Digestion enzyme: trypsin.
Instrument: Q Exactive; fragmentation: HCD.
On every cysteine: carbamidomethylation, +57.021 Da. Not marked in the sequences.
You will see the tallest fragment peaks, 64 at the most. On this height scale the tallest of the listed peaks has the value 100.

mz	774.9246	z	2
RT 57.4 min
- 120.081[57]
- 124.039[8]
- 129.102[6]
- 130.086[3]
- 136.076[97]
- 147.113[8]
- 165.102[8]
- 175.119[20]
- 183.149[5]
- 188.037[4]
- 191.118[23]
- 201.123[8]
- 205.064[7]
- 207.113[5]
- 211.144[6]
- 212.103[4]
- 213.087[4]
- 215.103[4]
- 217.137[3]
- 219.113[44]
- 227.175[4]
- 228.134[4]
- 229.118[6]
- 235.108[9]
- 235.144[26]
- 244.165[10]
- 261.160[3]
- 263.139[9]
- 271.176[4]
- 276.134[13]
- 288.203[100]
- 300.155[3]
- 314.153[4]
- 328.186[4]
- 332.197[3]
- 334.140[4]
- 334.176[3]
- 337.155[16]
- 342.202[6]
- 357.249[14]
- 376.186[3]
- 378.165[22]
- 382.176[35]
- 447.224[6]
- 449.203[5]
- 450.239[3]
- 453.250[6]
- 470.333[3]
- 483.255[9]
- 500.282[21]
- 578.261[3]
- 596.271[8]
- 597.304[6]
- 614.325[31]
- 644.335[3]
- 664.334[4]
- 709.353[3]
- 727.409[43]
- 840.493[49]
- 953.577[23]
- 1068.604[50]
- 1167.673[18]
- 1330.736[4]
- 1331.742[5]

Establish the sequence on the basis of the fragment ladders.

The neutral mass is 1547.835 Da for the 2+ precursor at m/z 774.9246.

y series (read from the C-terminus; start 19.018, water plus a proton):
y1 175.119: +156.101 = R
y2 288.203: +113.084 = L/I
y4 500.282: +212.079 = a gap consistent with D + P
y5 614.325: +114.043 = N
y6 727.409: +113.084 = L/I
y7 840.493: +113.084 = L/I
y8 953.577: +113.084 = L/I
y9 1068.604: +115.027 = D
y10 1167.673: +99.069 = V
y11 1330.736: +163.063 = Y
Gap between the last y ion and the whole peptide (MH+): 218.11 = a gap consistent with A + F

b series (read from the N-terminus; start 1.007, a proton):
b2 219.113: +218.106 = a gap consistent with A + F
b3 382.176: +163.063 = Y
b5 596.271: +214.095 = a gap consistent with D + V
b6 709.353: +113.082 = L/I

Combined: {218.106}YVDLLLN{212.079}LR. These steps give only the mass of each gap. Leu and Ile weigh the same, so both are written L.

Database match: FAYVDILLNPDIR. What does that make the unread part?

- FA: calculated 218.106, observed 218.106
- PD: calculated 212.080, observed 212.079
Total: 1547.835 Da calculated, 1547.835 Da from the precursor.

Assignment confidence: 99%
Identified fragments: Imm-F (120.081), Imm-Y (136.076), y1 (175.119), a2 (191.118), int. DI-CO (201.123), int. AY-CO (207.113), int. NP (212.103), int. PD (213.087), int. VD (215.103), b2 (219.113), int. IL (227.175), int. LN (228.134), int. DI (229.118), int. AY (235.108), int. YV-CO (235.144), int. YV (263.139), y2-NH3 (271.176), y2 (288.203), int. VDI (328.186), int. AYV (334.176), int. DIL (342.202), int. YVD (378.165), b3 (382.176), int. AYVD (449.203), y4-NH3 (483.255), y4 (500.282), b5-H2O (578.261), b5 (596.271), y5-NH3 (597.304), y5 (614.325), b6 (709.353), y6 (727.409), y7 (840.493), y8 (953.577), y9 (1068.604), y10 (1167.673), y11 (1330.736), y11 13C (1331.742)